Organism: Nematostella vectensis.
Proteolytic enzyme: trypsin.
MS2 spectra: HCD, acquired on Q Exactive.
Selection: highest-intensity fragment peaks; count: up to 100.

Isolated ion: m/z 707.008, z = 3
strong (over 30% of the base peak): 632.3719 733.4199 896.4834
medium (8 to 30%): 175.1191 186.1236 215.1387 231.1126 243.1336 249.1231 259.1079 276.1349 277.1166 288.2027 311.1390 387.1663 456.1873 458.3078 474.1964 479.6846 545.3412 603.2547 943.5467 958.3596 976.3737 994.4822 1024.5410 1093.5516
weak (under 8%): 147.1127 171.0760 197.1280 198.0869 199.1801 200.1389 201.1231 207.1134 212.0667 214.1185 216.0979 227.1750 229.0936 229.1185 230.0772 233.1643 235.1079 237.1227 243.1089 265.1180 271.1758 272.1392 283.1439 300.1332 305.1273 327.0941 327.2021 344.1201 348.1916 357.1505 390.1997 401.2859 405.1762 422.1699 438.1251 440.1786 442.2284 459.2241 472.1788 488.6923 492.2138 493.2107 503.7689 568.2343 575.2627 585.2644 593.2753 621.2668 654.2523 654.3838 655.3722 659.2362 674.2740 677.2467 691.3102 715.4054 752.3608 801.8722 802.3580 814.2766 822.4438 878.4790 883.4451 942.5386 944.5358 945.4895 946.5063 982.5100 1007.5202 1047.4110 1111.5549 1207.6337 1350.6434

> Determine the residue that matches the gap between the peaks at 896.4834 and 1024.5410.
They sit 128.0576 apart, and that matches glutamine (Q) (residue mass 128.0586).

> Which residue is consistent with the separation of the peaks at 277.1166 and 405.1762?
The match is glutamine (Q): gap 128.0596, residue mass 128.0586.

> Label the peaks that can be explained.
175.1191 is y1, 288.2027 is y2, 401.2859 is y3, 458.3078 is y4, 545.3412 is y5, 632.3719 is y6, 733.4199 is y7, 896.4834 is y8, 1024.5410 is y9, 277.1166 is b2, 405.1762 is b3, 492.2138 is b4, 752.3608 is b6, 271.1758 is y2-NH3, 715.4054 is y7-H2O, 878.4790 is y8-H2O, 1007.5202 is y9-NH3, 503.7689 is y9-H2O++, 259.1079 is b2-H2O, 387.1663 is b3-H2O, 474.1964 is b4-H2O, 621.2668 is b5-H2O, 249.1231 is a2, 198.0869 is int. QS-H2O, 199.1801 is int. IL-CO, 201.1231 is int. LD-CO, 207.1134 is int. SF-CO, 216.0979 is int. QS, 227.1750 is int. IL, 229.0936 is int. NN, 229.1185 is int. LD, 230.0772 is int. DN, 235.1079 is int. SF, 237.1227 is int. YT-CO, 243.1089 is int. NQ, 265.1180 is int. YT, 276.1349 is int. FQ, 344.1201 is int. DNN, 348.1916 is int. SFL, 357.1505 is int. NNQ, 472.1788 is int. DNNQ

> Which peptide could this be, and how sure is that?
EFQSFLDNNQYTSSGILR (99%)

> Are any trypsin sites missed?
None present.

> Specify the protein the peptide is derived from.
phosphoethanolamine N-methyltransferase (NEMVEDRAFT_v1g164983, A7S0M9), residues 8 to 25.

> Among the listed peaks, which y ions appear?
y1, y2, y3, y4, y5, y6, y7, y8 and y9.

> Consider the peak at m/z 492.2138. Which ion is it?
Ion: b4. m/z: 492.2138. Corresponds to the first 4 residues (EFQS), charge 1+.